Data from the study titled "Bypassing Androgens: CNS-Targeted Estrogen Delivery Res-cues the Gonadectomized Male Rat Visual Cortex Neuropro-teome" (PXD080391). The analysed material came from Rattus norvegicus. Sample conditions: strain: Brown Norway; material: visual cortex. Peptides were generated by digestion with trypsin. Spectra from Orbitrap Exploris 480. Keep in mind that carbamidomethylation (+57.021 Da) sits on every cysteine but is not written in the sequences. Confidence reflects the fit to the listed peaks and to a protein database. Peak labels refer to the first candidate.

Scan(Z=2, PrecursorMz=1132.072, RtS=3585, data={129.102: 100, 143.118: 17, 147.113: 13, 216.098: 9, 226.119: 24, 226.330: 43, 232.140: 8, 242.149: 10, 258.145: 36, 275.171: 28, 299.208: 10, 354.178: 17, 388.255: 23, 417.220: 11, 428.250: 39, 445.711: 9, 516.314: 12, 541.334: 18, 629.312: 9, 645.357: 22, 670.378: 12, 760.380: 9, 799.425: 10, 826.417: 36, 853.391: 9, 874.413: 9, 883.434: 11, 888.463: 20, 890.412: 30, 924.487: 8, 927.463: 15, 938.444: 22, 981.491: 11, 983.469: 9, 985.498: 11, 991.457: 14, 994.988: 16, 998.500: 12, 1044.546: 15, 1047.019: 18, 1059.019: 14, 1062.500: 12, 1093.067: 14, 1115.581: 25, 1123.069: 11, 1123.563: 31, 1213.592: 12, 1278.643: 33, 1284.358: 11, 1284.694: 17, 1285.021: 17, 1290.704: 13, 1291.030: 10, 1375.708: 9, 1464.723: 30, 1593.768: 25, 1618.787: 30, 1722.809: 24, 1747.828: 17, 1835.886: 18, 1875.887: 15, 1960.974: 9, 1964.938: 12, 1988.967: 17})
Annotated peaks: 147.113 (y1 +K), 275.171 (y2 +Q), 388.255 (y3 +L), 516.314 (y4 +Q), 645.357 (y5 +E), 760.380 (y6 +D), 1044.546 (y8 +RQ), 1115.581 (y9 +A), 1278.643 (y10 +Y), 1464.723 (y11 +W), 1593.768 (y12 +E), 1722.809 (y13 +E), 1835.886 (y14 +L), 1964.938 (y15 +E), 1047.019 (y16 2+ +K), 299.208 (b3 +AVK), 428.250 (b4 +E), 541.334 (b5 +L), 670.378 (b6 +E), 799.425 (b7 +E), 985.498 (b8 +W), 1375.708 (b11 +YAR), 1618.787 (b13 +QD), 1747.828 (b14 +E), 874.413 (b14 2+), 1875.887 (b15 +Q), 938.444 (b15 2+), 1988.967 (b16 +L), 994.988 (b16 2+), 1059.019 (b17 2+ +Q), 129.102 (y1-H2O), 258.145 (y2-NH3), 853.391 (y13-NH3 2+), 143.118 (a2), 1960.974 (a16), 1123.069 (precursor-H2O 2+), 1123.563 (precursor-NH3 2+), 242.149 (internal QL)
Proposed peptide: AVKELEEWYARQDEQLQK [99%]
Elemental formula: C100H155N27O33; Explained intensity: 66%; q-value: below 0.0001; From protein: Clathrin light chain A (Clta, P08081); Species: Rattus norvegicus; Stretches of unproven order: A1-V2